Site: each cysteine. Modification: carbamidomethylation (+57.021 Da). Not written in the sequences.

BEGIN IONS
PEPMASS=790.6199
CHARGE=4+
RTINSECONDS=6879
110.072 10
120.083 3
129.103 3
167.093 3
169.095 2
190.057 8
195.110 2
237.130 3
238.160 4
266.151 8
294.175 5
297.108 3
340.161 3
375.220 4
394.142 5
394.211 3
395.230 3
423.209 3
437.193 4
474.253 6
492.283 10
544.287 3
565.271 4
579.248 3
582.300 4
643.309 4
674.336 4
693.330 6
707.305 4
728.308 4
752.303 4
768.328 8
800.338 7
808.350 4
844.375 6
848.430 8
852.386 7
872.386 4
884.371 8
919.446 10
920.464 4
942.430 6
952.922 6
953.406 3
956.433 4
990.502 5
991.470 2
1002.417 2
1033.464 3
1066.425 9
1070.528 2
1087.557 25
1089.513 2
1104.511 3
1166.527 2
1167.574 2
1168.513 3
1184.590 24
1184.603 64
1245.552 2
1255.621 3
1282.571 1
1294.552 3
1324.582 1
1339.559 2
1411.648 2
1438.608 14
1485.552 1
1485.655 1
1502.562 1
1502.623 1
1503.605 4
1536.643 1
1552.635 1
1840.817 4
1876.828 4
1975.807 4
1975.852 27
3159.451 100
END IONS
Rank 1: (+42.01)-M(+15.99)FGFGHHGHHGQNPPAHAPPAAGGNQPTFK - 0.90
Mods: acetylation on the N-terminus and oxidation on M1 | Molecular formula: C141H195N45O38S | Calculated monoisotopic mass: 3158.4430 Da | Intensity explained: 63% | Bonds covered: 14 of 29 | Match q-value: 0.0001 | Residues whose order the peaks leave open: F2-G3, F4-H9, H10-N13, P15-A16, G23-Q26, T28-K30
Fragment matches:
| m/z | ion |
|---|---|
| 110.072 | imm. H |
| 120.083 | imm. F |
| 129.103 | y1-H2O |
| 190.057 | b1 |
| 266.151 | int(PPA) |
| 340.161 | int(QNP) |
| 394.142 | b3 |
| 394.211 | int(PPAAG) |
| 395.230 | y3 |
| 437.193 | int(HGQN) |
| 492.283 | y4 |
| 544.287 | y11++ |
| 800.338 | b14++ |
| 808.350 | b7-CH4SO |
| 848.430 | y8 |
| 884.371 | b16++ |
| 919.446 | y9 |
| 952.922 | b17++ |
| 990.502 | y10 |
| 1066.425 | b9 |
| 1070.528 | y11-NH3 |
| 1087.557 | y11 |
| 1167.574 | y12-NH3 |
| 1184.603 | y12 |
| 1255.621 | y13 |
| 1324.582 | b12-CH4SO |
| 1502.623 | b13 |
| 1840.817 | b17-CH4SO |
| 1975.852 | b18 |
| 3159.451 | parent |

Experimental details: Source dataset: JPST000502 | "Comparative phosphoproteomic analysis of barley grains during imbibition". Sample conditions: organism: Hordeum vulgare; strain: Golden Promise; material: embryo; extract: phosphopeptide enrichment (HAMMOC, titania). The protein sample was treated with trypsin for digestion. Run on TripleTOF 5600.